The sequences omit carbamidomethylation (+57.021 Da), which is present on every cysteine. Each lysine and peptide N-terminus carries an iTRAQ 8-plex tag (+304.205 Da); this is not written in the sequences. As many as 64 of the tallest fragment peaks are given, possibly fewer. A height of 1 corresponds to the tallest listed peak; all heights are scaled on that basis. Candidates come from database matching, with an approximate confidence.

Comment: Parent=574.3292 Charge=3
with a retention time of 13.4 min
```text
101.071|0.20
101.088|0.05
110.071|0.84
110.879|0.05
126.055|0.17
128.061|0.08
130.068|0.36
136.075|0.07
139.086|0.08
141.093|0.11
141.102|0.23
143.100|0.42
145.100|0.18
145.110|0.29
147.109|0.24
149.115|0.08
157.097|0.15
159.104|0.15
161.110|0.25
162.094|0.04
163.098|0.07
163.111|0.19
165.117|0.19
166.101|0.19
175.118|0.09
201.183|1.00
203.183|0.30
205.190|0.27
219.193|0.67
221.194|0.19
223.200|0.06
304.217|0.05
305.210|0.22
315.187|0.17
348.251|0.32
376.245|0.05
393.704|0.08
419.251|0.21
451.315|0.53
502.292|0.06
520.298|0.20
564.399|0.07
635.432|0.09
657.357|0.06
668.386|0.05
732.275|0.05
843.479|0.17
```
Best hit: NTHETAQAIK - very strong, 99%
Chemical formula: C60[13C]14H125N21[15N]2O23
Precursor mass error: -4.1 ppm
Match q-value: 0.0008
Protein: Large ribosomal subunit protein uL22 (RpL17, Q9W3W8)
Protein's organism: Drosophila melanogaster
Neutral mass: 1719.966 Da
Order not fixed by the main ion series: T5-Q7
Marked peaks: [(101.071, "imm(Q)"), (110.071, "imm(H)"), (305.210, "whole tag"), (393.704, "b4++"), (419.251, "b1"), (451.315, "y1"), (502.292, "b2-H2O"), (520.298, "b2"), (564.399, "y2"), (635.432, "y3"), (657.357, "b3")]

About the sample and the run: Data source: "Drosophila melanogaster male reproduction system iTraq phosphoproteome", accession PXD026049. Sampled organism(s): Drosophila melanogaster. Sample conditions: material: male reproductive system (testis, accessory gland, ejaculatory duct, ejaculatory bulb); extract: TiO2 phosphopeptide enrichment; mixed conditions: Wolbachia wMel-infected and uninfected males, 3 replicates each. Digestion enzyme: trypsin. Measured on Q Exactive HF (HCD).